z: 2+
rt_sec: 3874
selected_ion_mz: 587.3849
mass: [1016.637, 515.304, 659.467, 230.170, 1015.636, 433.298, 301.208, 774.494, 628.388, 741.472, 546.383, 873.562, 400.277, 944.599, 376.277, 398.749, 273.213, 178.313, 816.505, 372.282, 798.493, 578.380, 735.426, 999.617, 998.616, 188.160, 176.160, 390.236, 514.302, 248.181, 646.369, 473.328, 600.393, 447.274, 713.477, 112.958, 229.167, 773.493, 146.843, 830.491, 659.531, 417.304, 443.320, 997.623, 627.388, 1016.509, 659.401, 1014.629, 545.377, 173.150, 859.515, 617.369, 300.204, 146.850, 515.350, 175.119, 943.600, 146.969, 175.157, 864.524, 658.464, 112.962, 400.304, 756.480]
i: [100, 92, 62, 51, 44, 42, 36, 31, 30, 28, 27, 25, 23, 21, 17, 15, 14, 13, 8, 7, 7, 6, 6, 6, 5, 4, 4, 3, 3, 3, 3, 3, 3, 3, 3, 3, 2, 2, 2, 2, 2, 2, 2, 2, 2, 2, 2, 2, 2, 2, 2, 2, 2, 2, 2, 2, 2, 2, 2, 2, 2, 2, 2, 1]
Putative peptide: [+229.1629]-AVDLLGK[+229.1629]
Confidence in the match: about even
Also possible: [+229.1629]-AVDILGK[+229.1629] (about even)
Leucine and isoleucine cannot be told apart here.
Observed mass: 1172.755 Da
Fragment assignments, taking the likeliest candidate:
mz,ion
230.17,tag ion
273.21,a1
301.21,b1
372.28,a2
376.28,y1
400.28,b2
433.30,y2
515.30,b3
546.38,y3
578.38,precursor-18^2
600.39,a4
628.39,b4
659.47,y4
713.48,a5
741.47,b5
756.48,y5-18
774.49,y5
798.49,b6
873.56,y6

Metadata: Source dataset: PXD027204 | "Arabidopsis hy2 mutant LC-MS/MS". In terms of species, the sample is from Arabidopsis thaliana. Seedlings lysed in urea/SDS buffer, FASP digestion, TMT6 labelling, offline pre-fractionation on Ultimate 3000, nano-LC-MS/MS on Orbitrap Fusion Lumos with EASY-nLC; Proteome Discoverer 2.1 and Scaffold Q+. Recorded for this sample: strain: Col-4; material: seedlings; genotype: wild type; medium: half-strength Murashige and Skoog, 1% sucrose, agar; fraction: 5. The digestion used trypsin. Recorded with HCD fragmentation (instrument: Orbitrap Fusion Lumos).